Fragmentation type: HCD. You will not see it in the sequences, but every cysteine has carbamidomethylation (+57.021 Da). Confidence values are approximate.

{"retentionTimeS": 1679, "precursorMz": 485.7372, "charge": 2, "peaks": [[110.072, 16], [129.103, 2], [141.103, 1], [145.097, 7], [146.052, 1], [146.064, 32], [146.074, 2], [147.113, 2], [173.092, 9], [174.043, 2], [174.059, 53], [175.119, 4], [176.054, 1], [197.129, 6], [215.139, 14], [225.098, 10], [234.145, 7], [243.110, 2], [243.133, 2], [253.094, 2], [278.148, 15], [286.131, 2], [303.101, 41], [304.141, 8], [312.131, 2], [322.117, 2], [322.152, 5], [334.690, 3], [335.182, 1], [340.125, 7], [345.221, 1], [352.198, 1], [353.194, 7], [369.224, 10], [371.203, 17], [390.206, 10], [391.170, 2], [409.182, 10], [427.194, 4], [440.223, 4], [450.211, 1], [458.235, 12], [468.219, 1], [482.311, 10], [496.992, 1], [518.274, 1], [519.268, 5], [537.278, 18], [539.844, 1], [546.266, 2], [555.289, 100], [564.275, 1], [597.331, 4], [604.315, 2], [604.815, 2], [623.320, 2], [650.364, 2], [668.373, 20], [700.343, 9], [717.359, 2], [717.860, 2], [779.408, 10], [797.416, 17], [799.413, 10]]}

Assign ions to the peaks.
{"y1": 147.113, "y2": 234.145, "y3": 371.203, "y4": 458.235, "y5": 555.289, "y5++": 278.148, "y6": 668.373, "y6++": 334.690, "y7": 797.416, "b1": 174.059, "b2": 303.101, "y1-H2O": 129.103, "y3-H2O": 353.194, "y4-H2O": 440.223, "y5-H2O": 537.278, "y6-H2O": 650.364, "y7-H2O": 779.408, "y7-H2O++": 390.206, "a1": 146.064, "EL-CO internal": 215.139, "SH internal": 225.098, "EL internal": 243.133, "PSH-H2O internal": 304.141, "SHS internal": 312.131, "PSH internal": 322.152, "PSHS internal": 409.182, "immonium H": 110.072}

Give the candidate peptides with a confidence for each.
1. (ac)-MELPSHSK (0.99)